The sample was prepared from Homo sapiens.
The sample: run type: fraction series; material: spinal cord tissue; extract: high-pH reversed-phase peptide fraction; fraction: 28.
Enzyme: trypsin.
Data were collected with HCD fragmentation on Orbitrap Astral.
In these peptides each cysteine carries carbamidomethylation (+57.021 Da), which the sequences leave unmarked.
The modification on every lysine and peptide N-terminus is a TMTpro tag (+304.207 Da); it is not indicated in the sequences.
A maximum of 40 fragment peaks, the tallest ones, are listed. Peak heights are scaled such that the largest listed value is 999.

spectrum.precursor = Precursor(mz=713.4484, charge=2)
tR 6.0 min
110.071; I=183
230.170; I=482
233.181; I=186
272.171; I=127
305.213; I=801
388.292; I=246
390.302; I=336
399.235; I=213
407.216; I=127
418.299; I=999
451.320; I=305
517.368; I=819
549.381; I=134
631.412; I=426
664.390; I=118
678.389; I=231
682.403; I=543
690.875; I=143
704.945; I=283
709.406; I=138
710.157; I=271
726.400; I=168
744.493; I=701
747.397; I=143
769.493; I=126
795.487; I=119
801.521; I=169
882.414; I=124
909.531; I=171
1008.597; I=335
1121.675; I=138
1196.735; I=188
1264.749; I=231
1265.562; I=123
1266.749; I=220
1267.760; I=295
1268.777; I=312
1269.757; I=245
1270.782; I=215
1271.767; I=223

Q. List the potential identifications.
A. IVNLGSSK, probability 99%

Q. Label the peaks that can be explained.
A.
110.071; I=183 unknown
230.170; I=482 unknown
233.181; I=186 unknown
272.171; I=127 unknown
305.213; I=801 intact tag
388.292; I=246 unknown
390.302; I=336 a1
399.235; I=213 unknown
407.216; I=127 unknown
418.299; I=999 b1
451.320; I=305 y1
517.368; I=819 b2
549.381; I=134 unknown
631.412; I=426 b3
664.390; I=118 y4-H2O
678.389; I=231 unknown
682.403; I=543 y4
690.875; I=143 unknown
704.945; I=283 parent-NH3^2
709.406; I=138 unknown
710.157; I=271 unknown
726.400; I=168 unknown
744.493; I=701 b4
747.397; I=143 unknown
769.493; I=126 unknown
795.487; I=119 y5
801.521; I=169 b5
882.414; I=124 unknown
909.531; I=171 y6
1008.597; I=335 y7
1121.675; I=138 unknown
1196.735; I=188 unknown
1264.749; I=231 unknown
1265.562; I=123 unknown
1266.749; I=220 unknown
1267.760; I=295 unknown
1268.777; I=312 unknown
1269.757; I=245 unknown
1270.782; I=215 unknown
1271.767; I=223 unknown

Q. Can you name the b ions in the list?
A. b1, b2, b3, b4 and b5.

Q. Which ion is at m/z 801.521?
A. m/z 801.521 is due to b5, that is, the first 5 residues (IVNLG), charge 1+.

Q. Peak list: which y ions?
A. y1, y4, y5, y6 and y7.

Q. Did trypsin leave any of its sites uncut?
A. The peptide contains none.